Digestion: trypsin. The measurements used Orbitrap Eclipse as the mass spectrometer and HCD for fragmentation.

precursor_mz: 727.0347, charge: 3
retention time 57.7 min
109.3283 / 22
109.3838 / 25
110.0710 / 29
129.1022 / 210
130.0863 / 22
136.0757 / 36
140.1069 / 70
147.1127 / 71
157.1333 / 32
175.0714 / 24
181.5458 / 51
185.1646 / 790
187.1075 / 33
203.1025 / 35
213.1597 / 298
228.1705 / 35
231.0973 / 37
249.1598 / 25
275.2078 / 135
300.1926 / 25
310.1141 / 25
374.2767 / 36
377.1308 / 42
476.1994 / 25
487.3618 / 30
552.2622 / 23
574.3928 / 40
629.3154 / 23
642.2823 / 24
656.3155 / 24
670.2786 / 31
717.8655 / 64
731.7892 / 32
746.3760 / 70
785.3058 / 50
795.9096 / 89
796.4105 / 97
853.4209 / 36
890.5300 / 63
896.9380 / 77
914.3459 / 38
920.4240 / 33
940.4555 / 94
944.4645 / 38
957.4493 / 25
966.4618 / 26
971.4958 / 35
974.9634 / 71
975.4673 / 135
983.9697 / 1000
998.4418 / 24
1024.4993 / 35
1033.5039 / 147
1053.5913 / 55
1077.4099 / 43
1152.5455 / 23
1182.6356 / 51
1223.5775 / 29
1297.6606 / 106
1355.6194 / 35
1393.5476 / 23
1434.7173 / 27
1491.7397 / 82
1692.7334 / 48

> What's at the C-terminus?
K, lysine.

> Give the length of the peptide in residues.
20 amino acid residues.

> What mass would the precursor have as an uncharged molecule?
2178.082 Da. Working: subtract the proton mass 1.00728 from the m/z, then multiply by 3.

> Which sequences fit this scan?
IVSSSDVGHDEYSTQSLVKK (prob. 99%)

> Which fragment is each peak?
110.0710 -> immonium H, 129.1022 -> y1-H2O, 130.0863 -> y1-NH3, 136.0757 -> immonium Y, 147.1127 -> y1, 175.0714 -> internal SS, 185.1646 -> a2, 187.1075 -> internal VS, 213.1597 -> b2, 228.1705 -> internal VK, 275.2078 -> y2, 300.1926 -> b3, 310.1141 -> internal GHD, 374.2767 -> y3, 377.1308 -> internal SSSD, 487.3618 -> y4, 574.3928 -> y5, 656.3155 -> y18^3, 717.8655 -> y12^2, 746.3760 -> y13^2, 795.9096 -> y14^2, 796.4105 -> y14^2 isotope, 853.4209 -> y15^2, 890.5300 -> y8, 896.9380 -> y16^2, 940.4555 -> y17^2, 974.9634 -> y18-H2O^2, 975.4673 -> y18-H2O^2 isotope, 983.9697 -> y18^2, 1024.4993 -> y19-H2O^2, 1033.5039 -> y19^2, 1053.5913 -> y9, 1182.6356 -> y10, 1297.6606 -> y11, 1434.7173 -> y12, 1491.7397 -> y13, 1692.7334 -> b16